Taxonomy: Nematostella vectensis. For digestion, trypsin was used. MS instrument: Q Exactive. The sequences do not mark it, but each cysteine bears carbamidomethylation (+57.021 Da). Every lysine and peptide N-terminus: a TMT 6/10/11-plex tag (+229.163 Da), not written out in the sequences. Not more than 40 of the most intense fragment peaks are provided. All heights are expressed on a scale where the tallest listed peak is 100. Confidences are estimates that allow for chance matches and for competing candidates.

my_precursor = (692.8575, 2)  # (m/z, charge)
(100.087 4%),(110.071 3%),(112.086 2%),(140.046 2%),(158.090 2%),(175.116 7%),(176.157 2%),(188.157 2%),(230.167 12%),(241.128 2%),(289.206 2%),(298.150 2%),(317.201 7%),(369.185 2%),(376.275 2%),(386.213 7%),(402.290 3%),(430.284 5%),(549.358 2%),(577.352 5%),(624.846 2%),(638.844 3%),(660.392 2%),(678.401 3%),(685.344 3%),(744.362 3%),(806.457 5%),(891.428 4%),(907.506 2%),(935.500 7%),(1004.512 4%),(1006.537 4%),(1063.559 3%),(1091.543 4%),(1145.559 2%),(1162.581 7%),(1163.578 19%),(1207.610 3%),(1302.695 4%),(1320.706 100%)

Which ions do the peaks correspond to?
112.086 is Imm-R-NH3, 158.090 is y(1)-NH3, 175.116 is y(1), 230.167 is tag ion, 289.206 is a(1), 317.201 is b(1), 386.213 is y(4)-CH4SO, 402.290 is a(2), 430.284 is b(2), 549.358 is a(3), 577.352 is b(3), 660.392 is b(4)-H2O, 678.401 is b(4), 744.362 is y(7)-CH4SO, 806.457 is b(5), 891.428 is y(8)-CH4SO, 907.506 is a(6), 935.500 is b(6), 1004.512 is y(9)-CH4SO, 1006.537 is b(7), 1063.559 is b(8)

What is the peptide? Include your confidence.
1) SLFTQEAGM(+15.99)R (99%)

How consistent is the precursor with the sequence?
From the calculated m/z, 692.8582, an error of -1.1 ppm follows.

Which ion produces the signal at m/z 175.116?
The m/z 175.116 peak is y(1), meaning the last residue (R), charge 1+.

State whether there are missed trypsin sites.
No site was missed.

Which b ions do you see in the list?
b1, b2, b3, b4, b5, b6, b7 and b8.